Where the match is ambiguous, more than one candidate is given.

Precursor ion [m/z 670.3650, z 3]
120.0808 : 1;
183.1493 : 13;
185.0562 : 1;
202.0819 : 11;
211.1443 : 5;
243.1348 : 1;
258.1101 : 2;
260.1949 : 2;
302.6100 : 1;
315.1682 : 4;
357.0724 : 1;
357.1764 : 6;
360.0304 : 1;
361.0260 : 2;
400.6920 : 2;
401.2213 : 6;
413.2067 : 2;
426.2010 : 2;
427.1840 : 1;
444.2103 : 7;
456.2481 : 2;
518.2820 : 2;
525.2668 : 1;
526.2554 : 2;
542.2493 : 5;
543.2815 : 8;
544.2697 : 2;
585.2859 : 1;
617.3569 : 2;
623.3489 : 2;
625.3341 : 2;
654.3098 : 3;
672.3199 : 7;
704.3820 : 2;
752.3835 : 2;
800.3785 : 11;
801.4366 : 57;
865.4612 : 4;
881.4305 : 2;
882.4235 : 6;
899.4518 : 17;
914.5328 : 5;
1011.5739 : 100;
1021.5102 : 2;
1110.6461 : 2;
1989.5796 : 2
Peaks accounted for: 260.1949 -> y2 +LK, 518.2820 -> y4 +EE, 617.3569 -> y5 +V, 704.3820 -> y6 +S, 801.4366 -> y7 +P, 401.2213 -> y7^2, 914.5328 -> y8 +L, 1011.5739 -> y9 +P, 1110.6461 -> y10 +V, 202.0819 -> b2 +SN, 315.1682 -> b3 +L, 444.2103 -> b4 +E, 543.2815 -> b5 +V, 672.3199 -> b6 +E, 800.3785 -> b7 +Q, 899.4518 -> b8 +V, 185.0562 -> b2-NH3, 426.2010 -> b4-H2O, 427.1840 -> b4-NH3, 525.2668 -> b5-H2O, 526.2554 -> b5-NH3, 654.3098 -> b6-H2O, 881.4305 -> b8-H2O, 882.4235 -> b8-NH3, 183.1493 -> PL-CO internal, 211.1443 -> PL internal, 243.1348 -> LE internal, 258.1101 -> EQ internal, 357.1764 -> NLE internal, 413.2067 -> PSVE internal, 456.2481 -> NLEV internal, 542.2493 -> PSVEE internal
Call: SNLEVEQVVPLPSVEELK - 0.99
PTMs: none; Elemental formula: C89H149N21O31; Precursor mass error: +0.2 ppm; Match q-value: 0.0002

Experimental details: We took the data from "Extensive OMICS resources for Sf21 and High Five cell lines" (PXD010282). The study's record names Spodoptera frugiperda and Trichoplusia ni. The proteins had been digested by trypsin. Fragment m/z values are singly charged equivalents where a charge could be assigned, and as recorded otherwise.